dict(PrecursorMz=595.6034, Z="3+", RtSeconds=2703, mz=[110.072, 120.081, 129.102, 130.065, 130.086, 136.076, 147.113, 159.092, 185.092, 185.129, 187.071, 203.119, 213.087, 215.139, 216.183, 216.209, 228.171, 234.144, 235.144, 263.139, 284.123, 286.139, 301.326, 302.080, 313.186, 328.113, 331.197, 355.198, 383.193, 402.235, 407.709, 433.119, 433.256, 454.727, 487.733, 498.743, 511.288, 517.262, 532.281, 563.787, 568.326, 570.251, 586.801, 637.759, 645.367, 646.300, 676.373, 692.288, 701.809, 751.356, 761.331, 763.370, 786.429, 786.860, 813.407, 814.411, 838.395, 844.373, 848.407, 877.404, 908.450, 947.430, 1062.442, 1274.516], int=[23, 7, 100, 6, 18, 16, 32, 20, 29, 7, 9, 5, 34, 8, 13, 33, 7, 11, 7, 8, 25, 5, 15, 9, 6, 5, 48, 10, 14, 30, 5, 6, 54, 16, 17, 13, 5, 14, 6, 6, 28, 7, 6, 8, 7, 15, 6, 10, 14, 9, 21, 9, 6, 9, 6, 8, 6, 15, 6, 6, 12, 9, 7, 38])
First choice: PDAVKPDDWDEDAPSK
Match probability: 99%
Competing matches: none close
Modified residues: none; Formula: C77H113N19O30; Explained intensity: 59%; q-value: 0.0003; Neutral mass: 1783.788 Da; Peptide ends: one end was not made by the enzyme
Peaks accounted for: 147.113: y1; 234.144: y2; 331.197: y3; 402.235: y4; 517.262: y5; 646.300: y6; 761.331: y7; 1062.442: y9; 1274.516: y11; 637.759: y11^2; 701.809: y12^2; 786.860: y14^2; 844.373: y15^2; 213.087: b2; 284.123: b3; 383.193: b4; 511.288: b5; 838.395: b8; 570.251: b10^2; 692.288: b12^2; 129.102: y1-H2O; 130.086: y1-NH3; 313.186: y3-H2O; 185.092: a2; 355.198: a4; 187.071: internal-DA; 228.171: internal-VK; 286.139: internal-DAV; 328.113: internal-PDD; 159.092: Imm-W

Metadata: Sample source (organism): Mus musculus. The sample: strain: C57BL/10J; extract: SDS lysate, MED FASP LysC and trypsin digest. Digestion of the proteins employed trypsin. Mass spectrometer Q Exactive HF, fragmentation HCD.